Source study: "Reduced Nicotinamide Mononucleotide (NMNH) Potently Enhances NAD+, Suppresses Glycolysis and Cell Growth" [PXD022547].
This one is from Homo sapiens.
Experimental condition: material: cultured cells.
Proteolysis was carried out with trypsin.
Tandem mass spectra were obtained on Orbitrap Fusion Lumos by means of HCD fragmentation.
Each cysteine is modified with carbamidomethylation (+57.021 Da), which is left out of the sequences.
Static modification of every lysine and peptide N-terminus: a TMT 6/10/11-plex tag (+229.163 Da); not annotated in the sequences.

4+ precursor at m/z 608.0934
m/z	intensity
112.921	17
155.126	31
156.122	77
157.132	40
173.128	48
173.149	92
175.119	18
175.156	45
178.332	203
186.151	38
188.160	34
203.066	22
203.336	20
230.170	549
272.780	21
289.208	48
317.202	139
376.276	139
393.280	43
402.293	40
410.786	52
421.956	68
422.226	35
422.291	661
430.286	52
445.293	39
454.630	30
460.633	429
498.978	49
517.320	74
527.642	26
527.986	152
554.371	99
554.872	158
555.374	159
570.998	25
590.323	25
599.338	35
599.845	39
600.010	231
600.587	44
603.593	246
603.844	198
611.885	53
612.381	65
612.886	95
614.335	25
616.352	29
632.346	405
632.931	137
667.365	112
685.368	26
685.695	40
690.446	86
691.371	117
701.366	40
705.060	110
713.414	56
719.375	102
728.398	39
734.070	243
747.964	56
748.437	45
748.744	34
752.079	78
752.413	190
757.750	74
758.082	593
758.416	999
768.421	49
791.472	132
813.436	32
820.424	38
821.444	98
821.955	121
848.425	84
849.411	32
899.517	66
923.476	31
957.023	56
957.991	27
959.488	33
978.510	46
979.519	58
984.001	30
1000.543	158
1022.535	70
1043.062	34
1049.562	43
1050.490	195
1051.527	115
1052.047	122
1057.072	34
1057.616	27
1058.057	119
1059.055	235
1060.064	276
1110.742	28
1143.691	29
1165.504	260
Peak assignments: y(1) (376.276) | y(3)++ (410.786) | y(4)+++ (393.280) | y(5)++ (632.931) | y(5)+++ (422.291) | y(6)++ (690.446) | y(6)+++ (460.633) | y(7)++ (747.964) | y(7)+++ (498.978) | y(8)++ (791.472) | y(8)+++ (527.986) | y(9)+++ (570.998) | y(10)++ (899.517) | y(10)+++ (600.010) | y(11)++ (957.023) | y(12)++ (1000.543) | y(12)+++ (667.365) | y(13)++ (1057.072) | y(13)+++ (705.060) | b(1) (317.202) | b(2) (430.286) | b(3) (517.320) | b(4) (632.346) | b(5) (719.375) | b(6) (848.425) | b(8) (1050.490) | b(9) (1165.504) | b(13)+++ (685.368) | b(4)-H2O (614.335) | b(5)-H2O (701.366) | a(1) (289.208) | a(2) (402.293) | a(6) (820.424) | precursor-H2O++++ (603.593) | precursor-NH3++++ (603.844) | int(SD) (203.066) | whole tag (230.170)
Sequences that fit:
- SLSDSESDDSKSKK - almost certain
Mods: only the fixed ones; Calculated mass: 2428.3468 Da; Mass error: -1.0 ppm; Matched intensity: 47%; Backbone bonds with an ion: 12 of 13; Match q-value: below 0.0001; Order not fixed by the main ion series: S12-K13